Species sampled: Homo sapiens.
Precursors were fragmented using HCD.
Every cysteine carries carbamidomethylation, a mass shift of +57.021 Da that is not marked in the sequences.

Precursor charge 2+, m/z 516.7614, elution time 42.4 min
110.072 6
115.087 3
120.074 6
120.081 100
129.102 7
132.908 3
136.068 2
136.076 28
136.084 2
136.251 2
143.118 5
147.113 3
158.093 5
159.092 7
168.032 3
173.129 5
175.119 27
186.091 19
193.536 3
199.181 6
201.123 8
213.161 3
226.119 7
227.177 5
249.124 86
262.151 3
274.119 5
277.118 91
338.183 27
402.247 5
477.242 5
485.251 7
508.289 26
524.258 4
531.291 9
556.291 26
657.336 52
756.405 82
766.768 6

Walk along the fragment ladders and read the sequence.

Precursor m/z = 516.7614, charge = 2+, neutral mass = 1031.508 Da.

The y series is read from the C-terminus and starts from water plus a proton (19.018):
y1 175.119: +156.101 = R
y2 338.183: +163.064 = Y
y3 485.251: +147.068 = F
y4 556.291: +71.040 = A
y5 657.336: +101.045 = T
y6 756.405: +99.069 = V
Taking the last y ion from MH+ leaves 276.11 = perhaps E + F (order unknown)

The steps fix [gap 276.11]VTAFYR, where a mass stands for residues that they leave open.

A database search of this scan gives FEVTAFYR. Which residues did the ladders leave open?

FE accounts for the 276.11 gap (calc. 276.111).
Peptide mass: 1031.508 Da (calculated).

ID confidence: 99%
Peak identities: 120.081 is immonium F; 136.076 is immonium Y; 158.093 is y1-NH3; 173.129 is internal VT-CO; 175.119 is y1; 201.123 is internal VT; 249.124 is a2; 277.118 is b2; 338.183 is y2; 485.251 is y3; 556.291 is y4; 657.336 is y5; 756.405 is y6